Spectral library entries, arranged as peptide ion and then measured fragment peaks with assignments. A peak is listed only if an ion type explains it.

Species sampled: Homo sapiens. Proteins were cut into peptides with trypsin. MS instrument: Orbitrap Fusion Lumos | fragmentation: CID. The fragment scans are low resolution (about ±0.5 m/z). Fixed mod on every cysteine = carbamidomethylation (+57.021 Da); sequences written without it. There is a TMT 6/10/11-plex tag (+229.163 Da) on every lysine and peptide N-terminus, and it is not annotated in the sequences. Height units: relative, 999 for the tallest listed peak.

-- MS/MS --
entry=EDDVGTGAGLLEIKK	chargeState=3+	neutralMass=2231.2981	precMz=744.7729
# mass	rel. int.	label
474.43	594	b2
589.37	997	b3
688.39	450	b4
733.48	811	y2
738.85	833	p-H2O 3+
773.22	471	y11 2+
822.61	999	y12 2+
880.14	985	y13 2+
937.76	489	y14 2+
975.77	390	y4
How sure: very high, 99%

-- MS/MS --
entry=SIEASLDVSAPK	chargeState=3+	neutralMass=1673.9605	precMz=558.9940
# mass	rel. int.	label
376.29	51	y1
473.38	732	y2
474.39	74	y2 13C
522.85	274	b8 2+
544.53	92	y3
566.51	23	b9 2+
592.94	999	b10-H2O 2+
601.92	237	b10 2+
631.49	67	y4
717.52	29	b5
830.51	28	b6
945.53	42	b7
How sure: very high, 98%

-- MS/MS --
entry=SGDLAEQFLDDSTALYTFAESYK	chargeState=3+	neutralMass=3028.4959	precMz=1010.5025
# mass	rel. int.	label
376.31	238	y1
539.37	434	y2
626.41	281	y3
755.45	359	y4
796.05	109	b13-H2O 2+
826.53	293	y5
831.60	864	b14-H2O 2+
840.48	141	b14 2+
896.89	319	b15 2+
930.55	114	b7
973.58	263	y6
978.64	377	b16 2+
1019.96	113	b17-H2O 2+
1029.07	177	b17 2+
1056.58	77	y7-H2O
1074.59	284	y7
1077.52	97	b8
1093.67	999	b18-H2O 2+
1129.27	120	b19-H2O 2+
1138.22	467	b19 2+
1190.65	167	b9
1193.70	85	b20-H2O 2+
1202.70	287	b20 2+
1236.98	94	b21-H2O 2+
1237.68	294	y8
1246.16	450	b21 2+
1318.72	583	b22-H2O 2+
1327.73	89	b22 2+
1350.76	88	y9
1679.80	245	b14
1680.72	85	b14 13C
1792.83	197	b15
1793.86	79	b15 13C
1955.91	121	b16
How sure: very high, 99%

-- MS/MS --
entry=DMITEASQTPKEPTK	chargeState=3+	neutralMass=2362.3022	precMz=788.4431
# mass	rel. int.	label
574.40	571	y3
575.35	220	y3 13C
579.37	753	y6 2+
589.36	287	b3
630.13	386	y7 2+ or y13 3+
737.71	383	y9 2+
773.13	637	y10 2+
782.72	544	p-H2O 3+
819.49	256	b5
831.09	294	b11 2+
887.93	232	y12 2+
890.54	241	b6
895.73	999	b12 2+
944.79	247	y13 2+
1010.35	276	y14 2+
1157.70	320	y6
1206.59	242	b9
How sure: very high, 99%